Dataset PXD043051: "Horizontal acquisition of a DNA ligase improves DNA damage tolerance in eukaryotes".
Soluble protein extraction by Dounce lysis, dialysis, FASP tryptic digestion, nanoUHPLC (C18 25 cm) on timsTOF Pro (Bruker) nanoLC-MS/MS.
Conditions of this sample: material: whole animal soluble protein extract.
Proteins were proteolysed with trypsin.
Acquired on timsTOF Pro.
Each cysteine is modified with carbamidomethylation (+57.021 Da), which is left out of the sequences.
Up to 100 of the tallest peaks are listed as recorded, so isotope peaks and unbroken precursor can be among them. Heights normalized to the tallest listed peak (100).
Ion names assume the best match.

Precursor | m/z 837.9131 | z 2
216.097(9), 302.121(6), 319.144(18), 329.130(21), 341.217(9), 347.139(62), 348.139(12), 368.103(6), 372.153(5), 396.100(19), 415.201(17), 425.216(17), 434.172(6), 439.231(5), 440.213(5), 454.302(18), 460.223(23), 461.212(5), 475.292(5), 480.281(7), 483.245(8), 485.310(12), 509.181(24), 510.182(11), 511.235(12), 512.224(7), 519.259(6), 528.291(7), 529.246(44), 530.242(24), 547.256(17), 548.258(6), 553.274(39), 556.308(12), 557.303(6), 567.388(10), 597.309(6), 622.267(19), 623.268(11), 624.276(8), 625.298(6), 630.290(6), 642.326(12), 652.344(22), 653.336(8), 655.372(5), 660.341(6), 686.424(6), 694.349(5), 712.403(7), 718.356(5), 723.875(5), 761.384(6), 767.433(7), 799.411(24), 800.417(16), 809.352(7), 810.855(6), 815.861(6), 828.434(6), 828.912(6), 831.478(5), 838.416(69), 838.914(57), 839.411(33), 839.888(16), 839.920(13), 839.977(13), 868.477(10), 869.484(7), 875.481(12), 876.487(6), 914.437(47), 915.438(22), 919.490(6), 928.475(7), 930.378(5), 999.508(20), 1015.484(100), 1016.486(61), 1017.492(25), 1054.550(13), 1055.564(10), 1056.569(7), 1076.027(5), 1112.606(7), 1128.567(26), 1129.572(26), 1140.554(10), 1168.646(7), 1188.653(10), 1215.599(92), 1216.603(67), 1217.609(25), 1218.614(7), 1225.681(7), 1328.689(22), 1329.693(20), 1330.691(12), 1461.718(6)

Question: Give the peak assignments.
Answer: [(425.216, "y3 +SYR"), (553.274, "y4 +Q"), (652.344, "y5 +V"), (799.411, "y6 +F"), (914.437, "y7 +D"), (1015.484, "y8 +T"), (1128.567, "y9 +I"), (1215.599, "y10 +S"), (1328.689, "y11 +I"), (216.097, "b2 +NT"), (347.139, "b3 +M"), (460.223, "b4 +I"), (547.256, "b5 +S"), (660.341, "b6 +I"), (761.384, "b7 +T"), (329.130, "b3-H2O"), (529.246, "b5-H2O"), (642.326, "b6-H2O"), (319.144, "a3"), (519.259, "a5"), (828.912, "prec-H2O++"), (348.139, "b3 13C"), (548.258, "b5 13C"), (800.417, "y6 13C"), (915.438, "y7 13C"), (1016.486, "y8 13C"), (1017.492, "y8 13C2"), (1129.572, "y9 13C"), (1216.603, "y10 13C"), (1217.609, "y10 13C2"), (1218.614, "y10 13C3"), (1329.693, "y11 13C"), (1330.691, "y11 13C2")]

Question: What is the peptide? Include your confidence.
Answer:
1. NTMISITDFVQSYR (prob. 99%)

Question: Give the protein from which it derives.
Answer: DDHD domain-containing protein (XAT740_LOCUS19780, A0A814R8I2, Adineta ricciae), residues 744 to 757; the same sequence is also encoded elsewhere (other genes: 10).

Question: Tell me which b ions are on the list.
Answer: b2, b3, b4, b5, b6 and b7.

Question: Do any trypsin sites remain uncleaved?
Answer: No site was missed.

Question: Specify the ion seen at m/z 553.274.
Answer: The ion y4 gives the peak at m/z 553.274; it corresponds to the last 4 residues (QSYR), charge 1+.